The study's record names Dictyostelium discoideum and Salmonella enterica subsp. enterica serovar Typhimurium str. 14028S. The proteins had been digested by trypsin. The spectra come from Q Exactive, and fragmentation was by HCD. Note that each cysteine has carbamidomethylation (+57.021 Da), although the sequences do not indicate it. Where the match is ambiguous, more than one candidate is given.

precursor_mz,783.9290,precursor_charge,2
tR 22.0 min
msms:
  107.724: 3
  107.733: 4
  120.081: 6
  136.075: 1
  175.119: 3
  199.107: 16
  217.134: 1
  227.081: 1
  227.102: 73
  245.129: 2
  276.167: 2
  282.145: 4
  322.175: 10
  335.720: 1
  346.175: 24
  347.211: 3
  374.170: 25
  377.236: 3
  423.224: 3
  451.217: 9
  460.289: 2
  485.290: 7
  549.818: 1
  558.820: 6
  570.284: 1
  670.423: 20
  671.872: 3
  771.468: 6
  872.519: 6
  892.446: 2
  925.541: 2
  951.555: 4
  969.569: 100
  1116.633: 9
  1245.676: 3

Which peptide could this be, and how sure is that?
(pyro)-QIPEFPTTPIIATR (99%)

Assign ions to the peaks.
120.081 = imm(F) | 175.119 = y1 | 199.107 = internal-PT | 217.134 = internal-FP-CO | 227.102 = internal-PE | 245.129 = internal-FP | 276.167 = y2 | 322.175 = b3 | 346.175 = internal-FPT | 374.170 = internal-PEF | 377.236 = y7-H2O 2+ | 423.224 = a4 | 451.217 = b4 | 460.289 = y4 | 485.290 = y9 2+ | 549.818 = y10-H2O 2+ | 558.820 = y10 2+ | 670.423 = y6 | 671.872 = y12 2+ | 771.468 = y7 | 872.519 = y8 | 951.555 = y9-H2O | 969.569 = y9 | 1116.633 = y10 | 1245.676 = y11

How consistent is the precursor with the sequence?
With a calculated m/z of 783.9299, the error comes to -1.2 ppm.

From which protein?
Transketolase (tkt-1, Q556J0, Dictyostelium discoideum), residues 346 to 359.

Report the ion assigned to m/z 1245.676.
The peak at m/z 1245.676 belongs to y11, i.e. the last 11 residues (EFPTTPIIATR), charge 1+.

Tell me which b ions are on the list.
b3 and b4.